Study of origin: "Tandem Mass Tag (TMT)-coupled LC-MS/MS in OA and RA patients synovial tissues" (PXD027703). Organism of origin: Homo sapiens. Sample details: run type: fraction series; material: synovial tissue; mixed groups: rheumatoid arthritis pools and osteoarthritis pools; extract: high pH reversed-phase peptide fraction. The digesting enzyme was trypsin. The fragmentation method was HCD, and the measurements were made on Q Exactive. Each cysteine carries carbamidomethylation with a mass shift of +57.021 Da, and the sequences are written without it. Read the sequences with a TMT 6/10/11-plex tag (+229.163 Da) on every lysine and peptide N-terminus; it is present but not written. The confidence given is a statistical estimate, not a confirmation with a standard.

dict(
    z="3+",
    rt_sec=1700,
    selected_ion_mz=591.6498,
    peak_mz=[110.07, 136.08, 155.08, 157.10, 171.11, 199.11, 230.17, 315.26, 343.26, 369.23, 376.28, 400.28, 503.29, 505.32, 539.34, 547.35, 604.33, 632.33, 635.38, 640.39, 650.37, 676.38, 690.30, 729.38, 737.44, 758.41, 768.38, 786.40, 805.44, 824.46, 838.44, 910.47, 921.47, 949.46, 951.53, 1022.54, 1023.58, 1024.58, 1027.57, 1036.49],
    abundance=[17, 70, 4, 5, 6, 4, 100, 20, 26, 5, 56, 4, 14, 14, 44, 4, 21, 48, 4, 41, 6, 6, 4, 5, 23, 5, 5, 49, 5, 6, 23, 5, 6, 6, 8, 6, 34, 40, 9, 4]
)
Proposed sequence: ICEPGYSPTYK
Estimated probability: 99%
PTMs: only the fixed ones
Chemical formula: C75[13C]8H127N15[15N]2O23S
Error: +3.1 ppm
Matched intensity: 74%
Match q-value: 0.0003
From protein: Cathepsin B (CTSB, P07858)
Location: 210-220
Neutral mass: 1771.928 Da
Interpreted peaks:
m/z 376.28: y1 +K
m/z 539.34: y2 +Y
m/z 640.39: y3 +T
m/z 737.44: y4 +P
m/z 369.23: y4^2
m/z 343.26: b1 +I
m/z 503.29: b2 +C
m/z 632.33: b3 +E
m/z 729.38: b4 +P
m/z 786.40: b5 +G
m/z 949.46: b6 +Y
m/z 1036.49: b7 +S
m/z 768.38: b5-H2O
m/z 315.26: a1
m/z 604.33: a3
m/z 758.41: a5
m/z 921.47: a6
m/z 155.08: PG internal
m/z 171.11: PT-CO internal
m/z 199.11: PT internal
m/z 136.08: imm(Y)
m/z 230.17: tag ion